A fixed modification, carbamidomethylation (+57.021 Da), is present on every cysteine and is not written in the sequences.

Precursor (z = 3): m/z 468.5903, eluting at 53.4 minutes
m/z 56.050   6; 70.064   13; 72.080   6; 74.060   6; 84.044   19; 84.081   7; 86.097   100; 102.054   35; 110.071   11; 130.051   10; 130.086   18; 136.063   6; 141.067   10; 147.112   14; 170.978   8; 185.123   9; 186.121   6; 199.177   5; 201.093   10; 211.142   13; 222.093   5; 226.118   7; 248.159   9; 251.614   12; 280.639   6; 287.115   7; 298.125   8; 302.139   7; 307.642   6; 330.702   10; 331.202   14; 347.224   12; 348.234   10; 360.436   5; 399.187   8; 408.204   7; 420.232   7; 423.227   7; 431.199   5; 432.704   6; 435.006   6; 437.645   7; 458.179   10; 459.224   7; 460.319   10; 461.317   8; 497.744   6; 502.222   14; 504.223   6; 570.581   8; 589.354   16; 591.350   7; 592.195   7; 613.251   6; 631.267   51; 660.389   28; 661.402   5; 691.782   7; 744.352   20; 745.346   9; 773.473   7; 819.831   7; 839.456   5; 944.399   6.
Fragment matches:
147.11	y1+
74.06	y1++
248.16	y2+
347.22	y3+
460.32	y4+
589.35	y5+
660.39	y6+
330.70	y6++
773.47	y7+
502.22	b4+
251.61	b4++
631.27	b5+
744.35	b6+
408.20	b7++
130.09	y1-NH3+
613.25	b5-H2O+
399.19	b7-H2O++
72.08	imm. V
84.04	imm. E-H2O
84.08	imm. K-NH3
86.10	imm. L/I
102.05	imm. E
Rank 1: DRTEELAEIVTK
Confidence in the match: 0.90
Mods: none
Formula: C59H102N16O23
Theoretical neutral mass: 1402.7304 Da
Mass error: +13.3 ppm
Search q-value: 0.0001
Protein: Aldehyde dehydrogenase (putA, I3R3V2)
Protein positions: 80-91
Species: Haloferax mediterranei
Measured neutral mass: 1402.749 Da
Order not fixed by the main ion series: D1-E4

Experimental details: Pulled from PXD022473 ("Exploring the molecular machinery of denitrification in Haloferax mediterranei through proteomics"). This one is from Haloferax mediterranei ATCC 33500. The protein sample was treated with trypsin for digestion. Ion dissociation was performed by CID.